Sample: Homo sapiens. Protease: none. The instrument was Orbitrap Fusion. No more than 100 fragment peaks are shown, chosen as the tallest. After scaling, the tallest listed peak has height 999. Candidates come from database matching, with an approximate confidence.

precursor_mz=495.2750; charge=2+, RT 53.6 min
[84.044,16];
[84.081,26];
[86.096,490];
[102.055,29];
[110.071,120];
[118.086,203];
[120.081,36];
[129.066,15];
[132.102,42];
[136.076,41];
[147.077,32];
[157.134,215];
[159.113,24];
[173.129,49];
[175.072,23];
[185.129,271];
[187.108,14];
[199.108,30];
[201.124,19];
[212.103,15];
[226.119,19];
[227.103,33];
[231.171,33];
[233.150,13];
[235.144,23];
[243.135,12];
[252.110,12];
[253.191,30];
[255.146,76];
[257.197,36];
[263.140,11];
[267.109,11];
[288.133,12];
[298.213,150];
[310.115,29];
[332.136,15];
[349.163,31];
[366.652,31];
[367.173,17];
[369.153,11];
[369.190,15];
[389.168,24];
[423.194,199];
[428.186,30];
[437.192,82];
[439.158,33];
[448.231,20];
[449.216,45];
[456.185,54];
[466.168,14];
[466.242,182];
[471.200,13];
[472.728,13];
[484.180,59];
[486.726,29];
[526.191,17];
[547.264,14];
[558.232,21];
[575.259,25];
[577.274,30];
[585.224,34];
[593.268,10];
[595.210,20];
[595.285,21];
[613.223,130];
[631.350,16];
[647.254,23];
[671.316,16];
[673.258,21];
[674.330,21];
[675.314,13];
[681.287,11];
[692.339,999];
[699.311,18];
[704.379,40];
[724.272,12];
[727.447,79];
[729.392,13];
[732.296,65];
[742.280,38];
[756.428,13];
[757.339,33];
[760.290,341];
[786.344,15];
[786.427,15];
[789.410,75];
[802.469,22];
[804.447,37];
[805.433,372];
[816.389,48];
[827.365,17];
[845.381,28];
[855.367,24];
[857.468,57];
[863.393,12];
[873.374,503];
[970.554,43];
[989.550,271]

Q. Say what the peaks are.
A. 118.086 [y1]; 255.146 [y2]; 369.190 [y3]; 466.242 [y4]; 595.285 [y5]; 692.339 [y6]; 185.129 [b2]; 298.213 [b3]; 448.231 [y4-H2O]; 449.216 [y4-NH3]; 577.274 [y5-H2O]; 674.330 [y6-H2O]; 675.314 [y6-NH3]; 157.134 [a2]; 989.550 [p]; 199.108 [int PE-CO]; 212.103 [int PN]; 227.103 [int PE]; 252.110 [int NH]; 349.163 [int PNH]; 575.259 [int PEPNH]; 84.044 [imm E-H2O]; 86.096 [imm L/I]; 102.055 [imm E]; 110.071 [imm H]

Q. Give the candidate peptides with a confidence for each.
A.
1. ALLPEPNHV	0.99

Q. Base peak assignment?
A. At m/z 692.339: y6, corresponding to the last 6 residues (PEPNHV), charge 1+.

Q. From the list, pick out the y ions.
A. y1, y2, y3, y4, y5 and y6.

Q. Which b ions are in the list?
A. b2 and b3.